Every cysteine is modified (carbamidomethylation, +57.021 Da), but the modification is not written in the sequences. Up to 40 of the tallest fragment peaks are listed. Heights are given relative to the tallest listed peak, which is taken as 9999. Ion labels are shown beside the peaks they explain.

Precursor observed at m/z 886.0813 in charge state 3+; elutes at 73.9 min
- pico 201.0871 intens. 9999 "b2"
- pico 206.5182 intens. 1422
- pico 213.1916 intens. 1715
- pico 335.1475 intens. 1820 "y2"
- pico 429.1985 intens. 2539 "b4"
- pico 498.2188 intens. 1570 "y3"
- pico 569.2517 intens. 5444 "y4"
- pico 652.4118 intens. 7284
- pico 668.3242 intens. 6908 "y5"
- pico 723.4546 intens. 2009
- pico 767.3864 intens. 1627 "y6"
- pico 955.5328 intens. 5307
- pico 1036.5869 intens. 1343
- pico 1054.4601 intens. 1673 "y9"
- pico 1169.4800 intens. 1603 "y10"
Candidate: AELDVIYRDGAGLNDGDDVVAYCR
Match confidence: very likely
Modified residues: only the fixed ones
Precursor mass error: -0.5 ppm
Intensity explained: 63%
Backbone bonds with an ion: 9 of 23
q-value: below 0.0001
Observed mass: 2655.222 Da
Residues whose order the peaks leave open: A1-E2, L3-D4, V5-N14, G16-D18, C23-R24

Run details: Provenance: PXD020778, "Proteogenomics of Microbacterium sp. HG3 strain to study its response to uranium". The sample was prepared from Microbacterium sp. Experimental condition: strain: HG3. Protein cleavage by trypsin. Instrument for these spectra: Q Exactive HF.